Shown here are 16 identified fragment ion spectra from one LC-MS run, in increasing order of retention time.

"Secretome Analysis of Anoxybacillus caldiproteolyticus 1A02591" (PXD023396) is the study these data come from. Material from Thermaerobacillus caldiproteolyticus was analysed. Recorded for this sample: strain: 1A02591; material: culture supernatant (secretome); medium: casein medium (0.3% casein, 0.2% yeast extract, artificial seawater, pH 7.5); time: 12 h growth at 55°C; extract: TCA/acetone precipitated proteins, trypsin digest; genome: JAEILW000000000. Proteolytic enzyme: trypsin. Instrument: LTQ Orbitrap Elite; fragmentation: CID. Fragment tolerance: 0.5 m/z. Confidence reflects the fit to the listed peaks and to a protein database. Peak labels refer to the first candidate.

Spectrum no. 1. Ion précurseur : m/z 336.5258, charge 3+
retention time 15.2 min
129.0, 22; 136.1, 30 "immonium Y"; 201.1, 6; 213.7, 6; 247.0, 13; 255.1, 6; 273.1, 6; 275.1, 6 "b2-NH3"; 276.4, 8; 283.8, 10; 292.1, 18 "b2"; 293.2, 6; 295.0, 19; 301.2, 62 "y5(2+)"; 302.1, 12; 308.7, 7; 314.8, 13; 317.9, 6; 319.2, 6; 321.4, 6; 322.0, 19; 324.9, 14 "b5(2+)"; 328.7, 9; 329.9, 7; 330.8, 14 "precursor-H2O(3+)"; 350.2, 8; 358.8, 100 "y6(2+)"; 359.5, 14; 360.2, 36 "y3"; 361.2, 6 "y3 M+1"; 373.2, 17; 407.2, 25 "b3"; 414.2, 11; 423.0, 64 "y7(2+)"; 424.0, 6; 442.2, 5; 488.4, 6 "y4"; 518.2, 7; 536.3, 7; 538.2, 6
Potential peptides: {"YKDLQGKR": 0.99}

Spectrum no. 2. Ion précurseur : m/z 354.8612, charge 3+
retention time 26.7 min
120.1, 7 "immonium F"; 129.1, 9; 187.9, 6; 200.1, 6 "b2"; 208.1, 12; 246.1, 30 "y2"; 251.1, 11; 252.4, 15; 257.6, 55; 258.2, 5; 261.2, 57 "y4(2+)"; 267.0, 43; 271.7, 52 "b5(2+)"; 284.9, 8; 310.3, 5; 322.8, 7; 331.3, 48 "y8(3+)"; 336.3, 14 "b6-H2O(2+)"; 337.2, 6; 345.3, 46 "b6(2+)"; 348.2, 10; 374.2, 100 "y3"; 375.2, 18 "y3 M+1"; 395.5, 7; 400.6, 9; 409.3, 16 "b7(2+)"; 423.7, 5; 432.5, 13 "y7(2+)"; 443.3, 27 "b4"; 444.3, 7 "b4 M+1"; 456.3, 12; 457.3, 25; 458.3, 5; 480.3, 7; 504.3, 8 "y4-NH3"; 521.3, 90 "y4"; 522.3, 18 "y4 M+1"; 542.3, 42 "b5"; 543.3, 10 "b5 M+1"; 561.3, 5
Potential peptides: {"AKQDVFQAR": 0.99}

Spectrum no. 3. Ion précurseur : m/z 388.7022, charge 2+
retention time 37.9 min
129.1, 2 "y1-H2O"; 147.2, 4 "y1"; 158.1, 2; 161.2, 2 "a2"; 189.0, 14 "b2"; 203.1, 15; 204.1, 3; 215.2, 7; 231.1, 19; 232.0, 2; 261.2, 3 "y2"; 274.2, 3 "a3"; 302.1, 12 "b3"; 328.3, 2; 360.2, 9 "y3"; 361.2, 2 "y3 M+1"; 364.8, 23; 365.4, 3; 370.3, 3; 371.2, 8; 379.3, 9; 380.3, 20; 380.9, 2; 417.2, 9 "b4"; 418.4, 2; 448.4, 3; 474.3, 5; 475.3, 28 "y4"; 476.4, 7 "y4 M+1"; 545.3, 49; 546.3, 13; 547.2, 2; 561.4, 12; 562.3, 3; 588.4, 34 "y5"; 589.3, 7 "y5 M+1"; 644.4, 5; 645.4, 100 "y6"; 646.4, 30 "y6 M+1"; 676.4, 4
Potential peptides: {"MGIDVNK": 0.99}

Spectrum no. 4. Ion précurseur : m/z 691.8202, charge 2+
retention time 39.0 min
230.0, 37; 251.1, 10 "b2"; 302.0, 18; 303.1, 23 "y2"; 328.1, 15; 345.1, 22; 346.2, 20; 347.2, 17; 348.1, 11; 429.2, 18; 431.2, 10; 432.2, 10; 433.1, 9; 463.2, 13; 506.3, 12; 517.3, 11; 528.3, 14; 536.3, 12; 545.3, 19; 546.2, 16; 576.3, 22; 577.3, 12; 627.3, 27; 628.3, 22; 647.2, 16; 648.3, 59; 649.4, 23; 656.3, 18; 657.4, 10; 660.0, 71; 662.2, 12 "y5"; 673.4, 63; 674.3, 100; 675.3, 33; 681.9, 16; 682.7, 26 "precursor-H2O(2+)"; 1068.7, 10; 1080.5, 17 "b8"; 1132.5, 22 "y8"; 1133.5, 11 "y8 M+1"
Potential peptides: {"HIC(cam)FYPM(ox)DKR": 0.90}

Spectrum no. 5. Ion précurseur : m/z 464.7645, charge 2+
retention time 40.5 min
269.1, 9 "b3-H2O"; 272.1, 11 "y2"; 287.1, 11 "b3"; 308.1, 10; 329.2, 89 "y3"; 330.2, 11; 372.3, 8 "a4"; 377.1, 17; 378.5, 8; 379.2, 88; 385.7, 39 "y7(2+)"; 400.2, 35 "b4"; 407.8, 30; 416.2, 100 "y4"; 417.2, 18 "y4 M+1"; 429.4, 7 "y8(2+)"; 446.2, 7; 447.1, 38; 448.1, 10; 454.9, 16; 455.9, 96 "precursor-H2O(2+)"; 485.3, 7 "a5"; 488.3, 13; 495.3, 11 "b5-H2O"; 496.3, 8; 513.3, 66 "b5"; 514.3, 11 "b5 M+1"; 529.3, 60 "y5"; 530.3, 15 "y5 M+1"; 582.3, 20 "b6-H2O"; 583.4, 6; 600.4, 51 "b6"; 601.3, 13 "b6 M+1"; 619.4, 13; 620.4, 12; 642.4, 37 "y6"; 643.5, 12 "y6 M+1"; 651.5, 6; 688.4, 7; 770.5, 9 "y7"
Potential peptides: {"ASQLLSGPR": 0.99}

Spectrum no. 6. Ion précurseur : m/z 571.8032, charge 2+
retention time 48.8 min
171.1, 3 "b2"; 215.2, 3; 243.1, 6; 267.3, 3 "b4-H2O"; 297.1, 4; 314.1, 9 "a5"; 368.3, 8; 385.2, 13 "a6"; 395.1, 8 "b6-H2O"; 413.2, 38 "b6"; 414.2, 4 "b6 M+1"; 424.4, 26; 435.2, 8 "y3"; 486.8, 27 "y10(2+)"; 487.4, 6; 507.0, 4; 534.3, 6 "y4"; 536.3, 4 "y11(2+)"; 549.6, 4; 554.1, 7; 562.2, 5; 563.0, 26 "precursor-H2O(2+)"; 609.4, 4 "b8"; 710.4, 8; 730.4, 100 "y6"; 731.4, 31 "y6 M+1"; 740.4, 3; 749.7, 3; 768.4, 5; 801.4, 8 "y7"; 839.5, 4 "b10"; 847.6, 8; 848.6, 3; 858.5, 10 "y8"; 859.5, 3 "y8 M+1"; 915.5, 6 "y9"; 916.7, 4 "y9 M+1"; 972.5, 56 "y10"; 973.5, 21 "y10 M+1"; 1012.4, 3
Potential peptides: {"AVGGGAPVVMER": 0.99}

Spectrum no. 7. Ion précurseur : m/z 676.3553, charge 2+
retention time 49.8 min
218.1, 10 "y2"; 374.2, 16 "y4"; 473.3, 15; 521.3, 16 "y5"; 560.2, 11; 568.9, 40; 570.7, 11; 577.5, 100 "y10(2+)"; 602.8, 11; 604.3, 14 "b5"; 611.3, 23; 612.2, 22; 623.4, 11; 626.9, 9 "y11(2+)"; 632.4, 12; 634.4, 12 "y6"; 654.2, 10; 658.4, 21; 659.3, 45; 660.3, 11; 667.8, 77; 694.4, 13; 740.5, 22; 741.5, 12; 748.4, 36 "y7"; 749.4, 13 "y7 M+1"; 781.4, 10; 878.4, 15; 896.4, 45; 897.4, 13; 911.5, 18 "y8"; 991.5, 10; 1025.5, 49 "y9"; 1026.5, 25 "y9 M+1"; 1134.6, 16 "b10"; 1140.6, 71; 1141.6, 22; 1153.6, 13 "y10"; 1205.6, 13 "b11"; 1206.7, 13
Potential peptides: {"VVQNYNIM(ox)GVAK": 0.99}

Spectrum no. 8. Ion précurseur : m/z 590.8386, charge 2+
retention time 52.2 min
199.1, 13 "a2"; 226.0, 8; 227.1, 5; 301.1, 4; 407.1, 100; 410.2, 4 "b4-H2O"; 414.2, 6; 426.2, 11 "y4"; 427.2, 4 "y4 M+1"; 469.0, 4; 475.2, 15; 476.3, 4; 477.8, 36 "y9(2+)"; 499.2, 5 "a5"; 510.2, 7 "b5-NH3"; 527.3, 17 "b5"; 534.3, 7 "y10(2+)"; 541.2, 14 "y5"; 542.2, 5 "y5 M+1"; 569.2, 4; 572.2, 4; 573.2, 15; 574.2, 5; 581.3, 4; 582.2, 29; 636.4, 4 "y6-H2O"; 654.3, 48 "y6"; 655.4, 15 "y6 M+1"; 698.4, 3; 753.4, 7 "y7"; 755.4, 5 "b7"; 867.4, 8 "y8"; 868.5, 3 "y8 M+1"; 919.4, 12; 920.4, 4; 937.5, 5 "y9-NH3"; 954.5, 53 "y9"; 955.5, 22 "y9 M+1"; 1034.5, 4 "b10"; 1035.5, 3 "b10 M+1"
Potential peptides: {"LISNVIDAAHK": 0.99}

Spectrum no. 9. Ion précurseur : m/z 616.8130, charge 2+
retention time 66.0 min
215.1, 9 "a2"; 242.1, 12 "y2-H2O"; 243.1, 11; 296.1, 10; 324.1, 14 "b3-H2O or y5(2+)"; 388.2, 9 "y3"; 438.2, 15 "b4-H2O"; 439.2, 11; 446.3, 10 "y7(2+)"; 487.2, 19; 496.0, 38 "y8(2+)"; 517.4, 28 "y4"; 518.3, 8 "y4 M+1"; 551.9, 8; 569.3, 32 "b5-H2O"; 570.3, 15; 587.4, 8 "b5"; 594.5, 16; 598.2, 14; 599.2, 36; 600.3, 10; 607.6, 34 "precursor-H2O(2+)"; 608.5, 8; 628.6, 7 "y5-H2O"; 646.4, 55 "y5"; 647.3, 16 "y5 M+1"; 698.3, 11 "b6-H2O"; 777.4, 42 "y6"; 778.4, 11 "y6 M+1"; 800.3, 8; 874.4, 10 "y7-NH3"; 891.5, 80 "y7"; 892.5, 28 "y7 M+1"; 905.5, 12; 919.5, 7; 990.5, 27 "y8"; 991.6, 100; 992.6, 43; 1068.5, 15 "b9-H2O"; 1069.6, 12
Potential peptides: {"ELVNMEEQLK": 0.99}

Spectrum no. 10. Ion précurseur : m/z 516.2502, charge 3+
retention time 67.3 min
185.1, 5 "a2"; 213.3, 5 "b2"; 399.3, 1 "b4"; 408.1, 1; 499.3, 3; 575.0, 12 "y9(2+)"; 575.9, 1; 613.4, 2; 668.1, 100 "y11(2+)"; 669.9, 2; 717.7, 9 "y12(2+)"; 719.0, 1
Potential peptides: {"LVGEPHWYEMSAK": 0.90}

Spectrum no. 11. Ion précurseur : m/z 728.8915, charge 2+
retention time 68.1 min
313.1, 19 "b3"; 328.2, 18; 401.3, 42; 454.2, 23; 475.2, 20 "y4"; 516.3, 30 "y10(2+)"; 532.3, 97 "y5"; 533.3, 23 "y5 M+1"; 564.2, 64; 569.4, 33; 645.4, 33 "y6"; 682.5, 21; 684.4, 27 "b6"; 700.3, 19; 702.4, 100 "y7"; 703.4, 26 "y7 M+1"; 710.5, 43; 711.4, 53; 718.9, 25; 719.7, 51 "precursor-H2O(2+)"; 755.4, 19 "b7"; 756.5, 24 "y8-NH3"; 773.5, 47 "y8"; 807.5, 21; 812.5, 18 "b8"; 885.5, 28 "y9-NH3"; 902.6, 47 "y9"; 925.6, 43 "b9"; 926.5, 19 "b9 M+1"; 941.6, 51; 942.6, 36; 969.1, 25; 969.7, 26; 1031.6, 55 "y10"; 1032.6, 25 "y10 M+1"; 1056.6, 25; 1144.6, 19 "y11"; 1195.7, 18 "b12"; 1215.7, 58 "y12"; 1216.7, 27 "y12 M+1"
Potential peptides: {"LQALEEAGIGNVSR": 0.99}

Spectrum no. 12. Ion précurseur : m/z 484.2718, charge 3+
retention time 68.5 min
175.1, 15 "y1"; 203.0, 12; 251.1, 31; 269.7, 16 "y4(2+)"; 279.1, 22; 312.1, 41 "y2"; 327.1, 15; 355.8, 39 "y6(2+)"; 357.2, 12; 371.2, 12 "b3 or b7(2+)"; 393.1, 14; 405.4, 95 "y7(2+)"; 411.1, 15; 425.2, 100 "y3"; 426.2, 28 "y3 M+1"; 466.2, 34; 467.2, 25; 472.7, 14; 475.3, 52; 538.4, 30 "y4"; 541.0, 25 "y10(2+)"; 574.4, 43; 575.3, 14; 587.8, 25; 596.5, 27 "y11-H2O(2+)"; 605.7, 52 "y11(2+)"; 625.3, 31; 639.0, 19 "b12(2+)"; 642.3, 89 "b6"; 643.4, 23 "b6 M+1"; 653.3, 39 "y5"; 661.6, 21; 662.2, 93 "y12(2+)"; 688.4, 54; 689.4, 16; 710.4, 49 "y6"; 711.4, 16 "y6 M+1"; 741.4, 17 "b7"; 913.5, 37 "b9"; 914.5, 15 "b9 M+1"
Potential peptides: {"KLEVGDVGDIIHR": 0.99}

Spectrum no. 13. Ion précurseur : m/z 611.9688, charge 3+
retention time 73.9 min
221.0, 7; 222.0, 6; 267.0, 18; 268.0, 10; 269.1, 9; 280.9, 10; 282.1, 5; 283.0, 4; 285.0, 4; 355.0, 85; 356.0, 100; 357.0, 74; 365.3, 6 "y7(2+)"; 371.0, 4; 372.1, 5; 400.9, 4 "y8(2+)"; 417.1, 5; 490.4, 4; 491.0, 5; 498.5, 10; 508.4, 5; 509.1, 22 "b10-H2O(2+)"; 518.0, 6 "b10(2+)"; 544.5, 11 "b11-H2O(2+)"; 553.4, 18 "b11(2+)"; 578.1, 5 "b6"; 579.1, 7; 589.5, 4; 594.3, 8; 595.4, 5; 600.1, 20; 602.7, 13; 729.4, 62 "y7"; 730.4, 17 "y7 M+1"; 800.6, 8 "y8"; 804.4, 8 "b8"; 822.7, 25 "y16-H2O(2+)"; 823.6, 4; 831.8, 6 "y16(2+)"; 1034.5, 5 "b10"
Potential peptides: {"TASASC(cam)LLTEAPSPVSDK": 0.90}

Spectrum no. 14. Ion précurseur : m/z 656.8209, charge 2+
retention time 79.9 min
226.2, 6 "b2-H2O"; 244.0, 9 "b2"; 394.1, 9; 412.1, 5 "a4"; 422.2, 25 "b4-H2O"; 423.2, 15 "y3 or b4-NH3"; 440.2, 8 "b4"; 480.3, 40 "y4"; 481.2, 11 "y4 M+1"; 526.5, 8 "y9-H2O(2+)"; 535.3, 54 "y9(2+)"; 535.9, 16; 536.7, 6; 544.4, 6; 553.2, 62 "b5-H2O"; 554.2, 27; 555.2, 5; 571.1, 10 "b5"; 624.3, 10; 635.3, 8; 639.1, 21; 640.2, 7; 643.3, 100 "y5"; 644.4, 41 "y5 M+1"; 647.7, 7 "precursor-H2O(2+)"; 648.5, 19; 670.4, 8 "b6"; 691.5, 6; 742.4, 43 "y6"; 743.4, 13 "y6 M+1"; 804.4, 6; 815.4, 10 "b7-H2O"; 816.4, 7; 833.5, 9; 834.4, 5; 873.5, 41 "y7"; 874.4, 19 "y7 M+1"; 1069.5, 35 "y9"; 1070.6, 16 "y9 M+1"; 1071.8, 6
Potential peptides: {"ENPVMVYGTFR": 0.99}

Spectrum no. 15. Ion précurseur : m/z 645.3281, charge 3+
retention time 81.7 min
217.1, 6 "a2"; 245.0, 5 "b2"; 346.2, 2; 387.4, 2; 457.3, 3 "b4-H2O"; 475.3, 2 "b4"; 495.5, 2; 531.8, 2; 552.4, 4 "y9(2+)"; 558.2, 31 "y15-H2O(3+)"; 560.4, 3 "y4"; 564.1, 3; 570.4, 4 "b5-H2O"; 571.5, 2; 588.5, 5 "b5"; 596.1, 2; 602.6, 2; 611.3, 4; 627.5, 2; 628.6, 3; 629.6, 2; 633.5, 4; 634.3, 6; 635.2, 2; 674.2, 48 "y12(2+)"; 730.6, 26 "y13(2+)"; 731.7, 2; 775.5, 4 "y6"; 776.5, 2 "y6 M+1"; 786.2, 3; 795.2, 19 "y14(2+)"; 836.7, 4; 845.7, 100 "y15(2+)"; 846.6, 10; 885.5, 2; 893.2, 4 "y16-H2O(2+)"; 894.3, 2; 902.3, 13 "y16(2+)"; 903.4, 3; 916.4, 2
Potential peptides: {"MLTEIGSVDNVQSYIHK": 0.99}

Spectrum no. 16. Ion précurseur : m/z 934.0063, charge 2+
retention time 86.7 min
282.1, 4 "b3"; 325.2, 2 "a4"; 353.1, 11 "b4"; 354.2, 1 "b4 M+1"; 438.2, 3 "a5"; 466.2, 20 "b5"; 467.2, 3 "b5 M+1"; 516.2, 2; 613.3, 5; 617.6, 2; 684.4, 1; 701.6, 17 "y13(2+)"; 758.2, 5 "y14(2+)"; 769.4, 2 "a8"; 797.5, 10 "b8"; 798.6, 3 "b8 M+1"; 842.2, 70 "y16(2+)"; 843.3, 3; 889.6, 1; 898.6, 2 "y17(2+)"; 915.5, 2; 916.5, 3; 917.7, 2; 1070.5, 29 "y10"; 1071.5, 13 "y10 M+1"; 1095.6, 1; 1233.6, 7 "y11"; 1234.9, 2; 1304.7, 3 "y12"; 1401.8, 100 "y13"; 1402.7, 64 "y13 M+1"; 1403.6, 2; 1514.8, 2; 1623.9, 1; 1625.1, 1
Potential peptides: {"AIPAIPAYPMPVSSDLPK": 0.99}